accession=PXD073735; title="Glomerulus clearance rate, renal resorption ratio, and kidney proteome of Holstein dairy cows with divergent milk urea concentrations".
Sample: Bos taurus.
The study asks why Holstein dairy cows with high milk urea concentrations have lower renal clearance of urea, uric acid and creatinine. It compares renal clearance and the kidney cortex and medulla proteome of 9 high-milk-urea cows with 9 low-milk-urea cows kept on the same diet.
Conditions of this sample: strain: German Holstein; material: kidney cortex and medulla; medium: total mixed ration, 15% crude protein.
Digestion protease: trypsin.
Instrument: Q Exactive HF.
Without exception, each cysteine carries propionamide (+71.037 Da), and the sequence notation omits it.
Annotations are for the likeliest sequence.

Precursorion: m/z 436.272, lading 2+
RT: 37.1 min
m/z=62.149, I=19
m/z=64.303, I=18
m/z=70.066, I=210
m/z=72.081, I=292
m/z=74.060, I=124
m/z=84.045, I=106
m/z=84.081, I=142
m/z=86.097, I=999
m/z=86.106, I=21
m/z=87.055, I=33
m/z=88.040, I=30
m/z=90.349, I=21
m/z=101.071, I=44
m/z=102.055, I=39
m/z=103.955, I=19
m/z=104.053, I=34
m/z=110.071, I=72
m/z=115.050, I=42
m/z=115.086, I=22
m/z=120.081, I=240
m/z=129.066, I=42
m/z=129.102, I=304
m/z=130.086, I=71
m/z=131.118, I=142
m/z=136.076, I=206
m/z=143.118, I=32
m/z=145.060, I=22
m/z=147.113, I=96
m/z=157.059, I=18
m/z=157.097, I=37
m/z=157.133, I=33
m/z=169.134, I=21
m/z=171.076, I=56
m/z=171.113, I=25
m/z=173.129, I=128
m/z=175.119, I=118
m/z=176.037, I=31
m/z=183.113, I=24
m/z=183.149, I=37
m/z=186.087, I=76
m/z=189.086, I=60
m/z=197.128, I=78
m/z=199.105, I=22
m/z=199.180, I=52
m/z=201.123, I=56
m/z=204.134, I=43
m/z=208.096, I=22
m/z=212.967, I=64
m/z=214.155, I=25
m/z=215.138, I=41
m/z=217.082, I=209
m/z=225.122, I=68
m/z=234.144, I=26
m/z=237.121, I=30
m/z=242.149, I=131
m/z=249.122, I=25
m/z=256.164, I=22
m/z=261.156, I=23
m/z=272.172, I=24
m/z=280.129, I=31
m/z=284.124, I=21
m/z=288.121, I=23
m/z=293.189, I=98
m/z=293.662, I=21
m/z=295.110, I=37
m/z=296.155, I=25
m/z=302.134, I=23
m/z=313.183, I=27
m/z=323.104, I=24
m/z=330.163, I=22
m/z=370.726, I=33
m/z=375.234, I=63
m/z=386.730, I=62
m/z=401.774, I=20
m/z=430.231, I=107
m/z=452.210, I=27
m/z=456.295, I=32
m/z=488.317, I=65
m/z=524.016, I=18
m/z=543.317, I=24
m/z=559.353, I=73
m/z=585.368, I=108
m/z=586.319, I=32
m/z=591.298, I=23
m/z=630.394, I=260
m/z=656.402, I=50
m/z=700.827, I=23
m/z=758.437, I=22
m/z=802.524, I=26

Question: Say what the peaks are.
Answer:
mz,ion
175.119,y1 +R
375.234,y3 +IS
488.317,y4 +L
559.353,y5 +A
630.394,y6 +A
758.437,y7 +Q
242.149,b2 +LQ
313.183,b3 +A
370.726,y7-H2O(2+)
225.122,b2-NH3
296.155,b3-NH3
214.155,a2
256.164,internal AAL
84.045,immonium Q-NH3
86.097,immonium L/I
101.071,immonium Q

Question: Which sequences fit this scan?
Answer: {"LQAALISR": 0.99}

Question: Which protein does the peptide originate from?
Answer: Golgin B1 (GOLGB1, A0AAA9SMB5), residues 1495 to 1502.